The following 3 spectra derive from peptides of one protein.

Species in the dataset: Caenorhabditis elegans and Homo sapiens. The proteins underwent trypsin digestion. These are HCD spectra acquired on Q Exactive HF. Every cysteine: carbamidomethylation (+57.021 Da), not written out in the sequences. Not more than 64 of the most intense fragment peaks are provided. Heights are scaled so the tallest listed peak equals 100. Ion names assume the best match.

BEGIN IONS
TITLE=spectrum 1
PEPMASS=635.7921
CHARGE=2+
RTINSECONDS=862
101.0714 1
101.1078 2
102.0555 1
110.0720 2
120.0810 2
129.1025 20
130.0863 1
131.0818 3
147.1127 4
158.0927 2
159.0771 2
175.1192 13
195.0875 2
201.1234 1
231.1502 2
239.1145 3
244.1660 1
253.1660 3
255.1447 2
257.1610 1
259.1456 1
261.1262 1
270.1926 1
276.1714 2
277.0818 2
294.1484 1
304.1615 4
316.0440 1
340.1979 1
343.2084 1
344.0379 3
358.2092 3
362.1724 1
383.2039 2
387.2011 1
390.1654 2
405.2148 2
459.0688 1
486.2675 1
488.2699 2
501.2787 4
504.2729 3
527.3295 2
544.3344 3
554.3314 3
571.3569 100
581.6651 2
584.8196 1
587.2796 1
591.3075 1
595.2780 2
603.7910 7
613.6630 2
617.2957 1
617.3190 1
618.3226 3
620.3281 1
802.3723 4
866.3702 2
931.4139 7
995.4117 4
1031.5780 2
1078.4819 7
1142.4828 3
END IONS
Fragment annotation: {"y1": 175.1192, "y2": 304.1615, "y7": 866.3702, "y8": 995.4117, "y9": 1142.4828, "b2": 276.1714, "b3": 405.2148, "y1-NH3": 158.0927, "y5-CH4SO": 587.2796, "y7-CH4SO": 802.3723, "y8-CH4SO": 931.4139, "y9-CH4SO": 1078.4819, "b2-NH3": 259.1456, "b3-H2O": 387.2011, "a1": 101.1078, "parent-CH4SO^2+": 603.7910, "Imm-Q": 101.0714, "Imm-E": 102.0555, "Imm-F": 120.0810}
Best candidate: KFESQM(+15.99)AEER (prob. 99%)

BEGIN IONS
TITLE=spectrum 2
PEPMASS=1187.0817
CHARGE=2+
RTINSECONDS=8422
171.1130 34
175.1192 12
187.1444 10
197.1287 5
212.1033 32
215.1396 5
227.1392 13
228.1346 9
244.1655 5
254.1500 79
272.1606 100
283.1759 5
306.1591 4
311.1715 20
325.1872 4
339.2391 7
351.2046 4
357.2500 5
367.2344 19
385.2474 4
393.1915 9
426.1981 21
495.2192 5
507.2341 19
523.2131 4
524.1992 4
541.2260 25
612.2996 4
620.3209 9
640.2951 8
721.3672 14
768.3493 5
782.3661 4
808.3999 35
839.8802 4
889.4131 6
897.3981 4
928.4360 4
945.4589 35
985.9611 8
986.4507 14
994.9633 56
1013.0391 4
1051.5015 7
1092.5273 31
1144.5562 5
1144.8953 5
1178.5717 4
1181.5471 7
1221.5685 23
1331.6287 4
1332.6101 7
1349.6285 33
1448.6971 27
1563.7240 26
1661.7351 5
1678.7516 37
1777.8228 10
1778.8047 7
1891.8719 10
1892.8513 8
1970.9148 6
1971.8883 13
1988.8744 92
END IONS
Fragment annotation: {"y1": 175.1192, "y2": 306.1591, "y3": 393.1915, "y4": 507.2341, "y5": 620.3209, "y6": 721.3672, "y7": 808.3999, "y8": 945.4589, "y9": 1092.5273, "y10": 1221.5685, "y11": 1349.6285, "y12": 1448.6971, "y13": 1563.7240, "y13^2+": 782.3661, "y14": 1678.7516, "y14^2+": 839.8802, "y15": 1777.8228, "y15^2+": 889.4131, "y16": 1891.8719, "y17^2+": 994.9633, "y18^2+": 1051.5015, "b2": 171.1130, "b3": 272.1606, "b4": 385.2474, "y8-NH3": 928.4360, "y11-H2O": 1331.6287, "y11-NH3": 1332.6101, "y14-NH3": 1661.7351, "y17-H2O": 1970.9148, "y17-NH3": 1971.8883, "y17-H2O^2+": 985.9611, "y17-NH3^2+": 986.4507, "b3-H2O": 254.1500, "b4-H2O": 367.2344, "a3": 244.1655, "a4": 357.2500, "parent-NH3^2+": 1178.5717, "int. IT-CO": 187.1444, "int. IT-H2O": 197.1287, "int. PN": 212.1033, "int. IT": 215.1396, "int. VQ": 228.1346, "int. PNV": 311.1715, "int. LPN": 325.1872, "int. PNVD": 426.1981, "int. PNVDD": 541.2260, "int. PNVDDV": 640.2951}
Best candidate: GITLPNVDDVQEFHSTINSMR (prob. 99%)

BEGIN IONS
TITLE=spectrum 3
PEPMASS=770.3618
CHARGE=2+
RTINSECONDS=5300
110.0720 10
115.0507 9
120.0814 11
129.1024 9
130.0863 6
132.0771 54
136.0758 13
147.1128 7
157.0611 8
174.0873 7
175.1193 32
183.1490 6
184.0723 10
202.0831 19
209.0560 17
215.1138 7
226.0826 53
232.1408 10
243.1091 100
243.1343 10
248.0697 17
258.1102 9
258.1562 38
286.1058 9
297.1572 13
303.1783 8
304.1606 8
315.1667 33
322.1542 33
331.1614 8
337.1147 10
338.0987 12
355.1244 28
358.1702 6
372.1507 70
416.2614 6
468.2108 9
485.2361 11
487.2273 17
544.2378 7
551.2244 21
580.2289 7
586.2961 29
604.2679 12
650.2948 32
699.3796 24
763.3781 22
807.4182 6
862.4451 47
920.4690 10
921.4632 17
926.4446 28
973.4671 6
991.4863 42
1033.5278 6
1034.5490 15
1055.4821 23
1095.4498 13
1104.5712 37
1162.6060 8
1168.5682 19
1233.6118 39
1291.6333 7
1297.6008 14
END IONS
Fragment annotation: {"y1": 175.1193, "y2": 322.1542, "y4": 551.2244, "y5": 650.2948, "y6": 763.3781, "y7": 926.4446, "y8": 1055.4821, "y9": 1168.5682, "y10": 1297.6008, "b2": 243.1091, "b3": 372.1507, "b4": 485.2361, "y2-CH4SO": 258.1562, "y4-CH4SO": 487.2273, "y5-CH4SO": 586.2961, "y6-CH4SO": 699.3796, "y7-CH4SO": 862.4451, "y8-CH4SO": 991.4863, "y9-CH4SO": 1104.5712, "y10-CH4SO": 1233.6118, "b2-NH3": 226.0826, "b3-NH3": 355.1244, "b4-NH3": 468.2108, "a2": 215.1138, "int. EL": 243.1343, "int. QE": 258.1102, "Imm-Y": 136.0758}
Best candidate: NQELEYIVNDM(+15.99)R (prob. 99%)

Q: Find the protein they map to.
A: Myosin-11 (nmy-1, Q20641, Caenorhabditis elegans).